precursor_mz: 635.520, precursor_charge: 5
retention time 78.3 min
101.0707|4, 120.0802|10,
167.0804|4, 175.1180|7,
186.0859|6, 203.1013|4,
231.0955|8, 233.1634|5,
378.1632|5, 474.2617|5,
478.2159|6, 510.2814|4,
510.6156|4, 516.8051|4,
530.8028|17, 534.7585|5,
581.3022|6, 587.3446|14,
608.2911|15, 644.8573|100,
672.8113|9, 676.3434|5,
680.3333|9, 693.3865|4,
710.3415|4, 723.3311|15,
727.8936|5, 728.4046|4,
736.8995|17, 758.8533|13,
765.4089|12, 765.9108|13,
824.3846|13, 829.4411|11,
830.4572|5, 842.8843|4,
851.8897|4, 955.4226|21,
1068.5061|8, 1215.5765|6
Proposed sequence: RFNRYPLIIDPSGQATEFIMNEYKDR
Est. probability: 99%
Also possible: none
Modified residues: none
Molecular formula: C142H217N39O42S
Share of listed intensity explained: 89%
Bond coverage: 17 of 25
Observed mass: 3172.564 Da
Order not shown by the fragments: R1-L7, Y23-D25
Fragment ions:
Imm-Q	101.0707
Imm-F	120.0802
y_1	175.1180
int. GQ	186.0859
int. TE-CO	203.1013
int. TE	231.0955
int. TEF	378.1632
b_7++	474.2617
y_7++	478.2159
b_8++	530.8028
y_8++	534.7585
y_4	581.3022
b_9++	587.3446
y_9++	608.2911
b_10++	644.8573
y_10++	672.8113
b_11++	693.3865
y_5	710.3415
y_11++	723.3311
b_12-H2O++	727.8936
b_12++	736.8995
y_12++	758.8533
b_13++	765.4089
b_13++ iso1	765.9108
y_6	824.3846
b_14++	829.4411
y_14-NH3++	842.8843
y_7	955.4226
y_8	1068.5061
y_9	1215.5765

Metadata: Species: Homo sapiens. Recorded for this sample: extract: whole proteome; method: triplex SILAC (light/medium/heavy), basic reversed-phase fractionation, Q Exactive; silac mix: light lenalidomide 1 uM, medium lenalidomide 10 uM, heavy DMSO; fraction: 22. Protease for the digest: trypsin. Fragmentation method: HCD.